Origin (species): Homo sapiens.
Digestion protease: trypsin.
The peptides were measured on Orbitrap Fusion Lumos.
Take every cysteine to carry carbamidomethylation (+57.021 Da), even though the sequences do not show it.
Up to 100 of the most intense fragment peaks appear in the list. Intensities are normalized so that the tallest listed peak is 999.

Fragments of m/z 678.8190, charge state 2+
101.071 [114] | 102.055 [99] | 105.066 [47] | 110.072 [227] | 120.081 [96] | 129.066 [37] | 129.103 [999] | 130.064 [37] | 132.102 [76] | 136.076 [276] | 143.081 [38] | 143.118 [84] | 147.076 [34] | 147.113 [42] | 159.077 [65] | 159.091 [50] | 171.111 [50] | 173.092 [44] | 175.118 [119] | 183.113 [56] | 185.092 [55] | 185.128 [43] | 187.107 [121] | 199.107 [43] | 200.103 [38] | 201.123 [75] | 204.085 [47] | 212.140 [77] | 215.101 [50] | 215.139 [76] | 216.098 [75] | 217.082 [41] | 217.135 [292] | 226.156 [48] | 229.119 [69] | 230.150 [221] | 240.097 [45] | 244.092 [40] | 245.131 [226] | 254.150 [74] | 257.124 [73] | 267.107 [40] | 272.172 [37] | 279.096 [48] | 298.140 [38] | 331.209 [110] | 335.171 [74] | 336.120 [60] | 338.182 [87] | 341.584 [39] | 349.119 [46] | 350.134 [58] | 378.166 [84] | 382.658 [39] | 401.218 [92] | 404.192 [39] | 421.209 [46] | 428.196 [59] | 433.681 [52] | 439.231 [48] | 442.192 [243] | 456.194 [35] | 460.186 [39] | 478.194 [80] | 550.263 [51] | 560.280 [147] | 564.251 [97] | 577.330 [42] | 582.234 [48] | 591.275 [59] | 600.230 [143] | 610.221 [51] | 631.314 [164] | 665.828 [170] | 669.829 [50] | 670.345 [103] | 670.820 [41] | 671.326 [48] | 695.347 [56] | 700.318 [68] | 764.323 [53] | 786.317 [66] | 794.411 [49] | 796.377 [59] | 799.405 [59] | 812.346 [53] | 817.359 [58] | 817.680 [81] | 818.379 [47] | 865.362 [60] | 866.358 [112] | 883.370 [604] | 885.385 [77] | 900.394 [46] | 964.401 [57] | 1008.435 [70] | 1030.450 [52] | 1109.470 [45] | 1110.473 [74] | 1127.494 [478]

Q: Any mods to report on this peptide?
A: No modifications to list.

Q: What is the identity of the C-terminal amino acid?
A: Threonine (T).

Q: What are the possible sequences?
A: TKPFPWGDGNHT (prob. 0.99)

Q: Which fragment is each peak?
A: {"883.370": "y8", "1127.494": "y10", "442.192": "y8++", "110.072": "immonium H", "230.150": "b2", "600.230": "y6", "866.358": "y8-NH3", "102.055": "y1-H2O", "564.251": "y10++", "120.081": "immonium F", "212.140": "b2-H2O", "1110.473": "y10-NH3", "257.124": "y2", "786.317": "y7", "865.362": "y8-H2O", "428.196": "y4", "1030.450": "y9", "433.681": "y8-NH3++", "159.091": "immonium W", "582.234": "y6-H2O", "1109.470": "y10-H2O"}

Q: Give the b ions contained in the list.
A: b2.